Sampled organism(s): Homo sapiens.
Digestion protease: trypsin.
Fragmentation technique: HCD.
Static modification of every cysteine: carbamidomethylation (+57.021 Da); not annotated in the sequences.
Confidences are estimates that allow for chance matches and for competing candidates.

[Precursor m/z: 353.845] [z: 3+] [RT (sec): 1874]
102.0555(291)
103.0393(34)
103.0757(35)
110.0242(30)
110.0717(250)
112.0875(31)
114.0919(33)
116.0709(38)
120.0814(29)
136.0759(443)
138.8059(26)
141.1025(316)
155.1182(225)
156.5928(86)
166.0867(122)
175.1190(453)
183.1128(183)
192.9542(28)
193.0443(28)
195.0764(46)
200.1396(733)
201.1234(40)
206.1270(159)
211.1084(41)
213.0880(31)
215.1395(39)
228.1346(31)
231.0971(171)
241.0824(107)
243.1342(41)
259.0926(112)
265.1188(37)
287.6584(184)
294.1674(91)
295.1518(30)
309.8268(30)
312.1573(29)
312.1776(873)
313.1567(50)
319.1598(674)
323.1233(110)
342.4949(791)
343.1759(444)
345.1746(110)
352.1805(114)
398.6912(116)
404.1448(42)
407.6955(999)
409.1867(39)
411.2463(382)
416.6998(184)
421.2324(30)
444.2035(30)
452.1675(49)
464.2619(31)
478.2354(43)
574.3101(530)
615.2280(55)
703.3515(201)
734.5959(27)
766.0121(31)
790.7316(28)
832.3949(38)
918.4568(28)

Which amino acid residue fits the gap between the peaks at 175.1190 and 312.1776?
gap=137.0586; residue=histidine (H); residue mass=137.0589

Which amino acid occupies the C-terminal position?
The residue is arginine (R).

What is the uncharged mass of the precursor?
1058.513 Da, the result of (m/z minus 1.00728) times 3.

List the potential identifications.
{"NIEEYVHR": 0.99}

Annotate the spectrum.
y(1)+ 175.12 | y(2)+ 312.18 | y(2)++ 156.59 | y(3)+ 411.25 | y(3)++ 206.13 | y(4)+ 574.31 | y(4)++ 287.66 | y(5)+ 703.35 | y(5)++ 352.18 | y(6)+ 832.39 | y(6)++ 416.70 | b(2)+ 228.13 | y(2)-H2O+ 294.17 | y(2)-NH3+ 295.15 | y(5)-H2O++ 343.18 | y(6)-H2O++ 407.70 | b(2)-NH3+ 211.11 | a(2)+ 200.14 | internal IE-CO 215.14 | internal EE-CO 231.10 | internal EE-H2O 241.08 | internal IE 243.13 | internal EE 259.09 | imm(E) 102.06 | imm(H) 110.07 | imm(R-NH3) 112.09 | imm(Y) 136.08

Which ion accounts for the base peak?
m/z 407.6955 = y(6)-H2O++; the last 6 residues (EEYVHR), charge 2+ after loss of water.

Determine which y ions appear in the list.
y1, y2, y3, y4, y5 and y6.

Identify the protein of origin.
Probable ATP-dependent RNA helicase DDX43 (DDX43, Q9NXZ2), residues 567 to 574.

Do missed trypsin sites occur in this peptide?
None were missed.